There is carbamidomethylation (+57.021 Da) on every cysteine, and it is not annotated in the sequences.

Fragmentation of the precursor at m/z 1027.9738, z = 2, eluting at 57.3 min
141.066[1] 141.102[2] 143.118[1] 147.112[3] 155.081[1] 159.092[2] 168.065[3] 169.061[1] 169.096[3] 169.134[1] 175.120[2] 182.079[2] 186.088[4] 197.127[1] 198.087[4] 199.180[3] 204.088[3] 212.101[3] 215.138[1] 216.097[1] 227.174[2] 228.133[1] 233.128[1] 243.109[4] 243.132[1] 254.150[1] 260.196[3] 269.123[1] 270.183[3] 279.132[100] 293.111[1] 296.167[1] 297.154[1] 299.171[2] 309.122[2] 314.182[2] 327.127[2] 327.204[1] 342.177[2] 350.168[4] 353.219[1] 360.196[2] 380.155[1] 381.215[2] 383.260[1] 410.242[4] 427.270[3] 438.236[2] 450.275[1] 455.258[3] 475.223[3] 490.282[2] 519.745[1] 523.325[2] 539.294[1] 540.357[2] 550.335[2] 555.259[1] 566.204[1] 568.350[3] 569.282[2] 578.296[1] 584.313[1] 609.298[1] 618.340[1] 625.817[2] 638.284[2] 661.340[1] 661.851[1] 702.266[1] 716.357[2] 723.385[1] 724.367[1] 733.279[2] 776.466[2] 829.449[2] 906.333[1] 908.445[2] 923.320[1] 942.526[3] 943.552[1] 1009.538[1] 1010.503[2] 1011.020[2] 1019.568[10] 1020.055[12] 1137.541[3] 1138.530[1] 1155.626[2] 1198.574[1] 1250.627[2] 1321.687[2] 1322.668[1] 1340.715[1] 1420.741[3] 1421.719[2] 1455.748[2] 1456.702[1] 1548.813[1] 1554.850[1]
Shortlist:
#1 GQGVLIGNWTGDYEGGTAPY, probability 0.80
Observed mass: 2053.933 Da
Labelled peaks: 141.102 [internal AP-CO], 159.092 [imm(W)], 169.061 [b2-NH3], 169.096 [internal AP], 182.079 [y1], 186.088 [b2], 198.087 [internal GGT-H2O], 199.180 [internal LI-CO], 216.097 [internal GGT], 227.174 [internal LI], 243.109 [b3], 279.132 [y2], 293.111 [internal YE], 314.182 [a4], 342.177 [b4], 350.168 [y3], 383.260 [internal GVLI], 438.236 [b5-NH3], 455.258 [b5], 550.335 [b6-H2O], 568.350 [b6], 908.445 [b9-NH3], 1198.574 [b12]

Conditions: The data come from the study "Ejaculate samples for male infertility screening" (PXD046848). The analysed material came from Homo sapiens. The study compares the proteome of whole ejaculate with the proteomes of seminal plasma and spermatozoa separated from the same ejaculate. The aim is to judge whether ejaculate can serve as a simple specimen for protein markers of male fertility. Semen came from three healthy normozoospermic fertile donors; each fraction was measured by label-free shotgun proteomics with technical replicate injections. Sample conditions: material: seminal plasma; clinical group: healthy normozoospermic fertile. The digesting enzyme was trypsin. Instrument of acquisition: Q Exactive HF.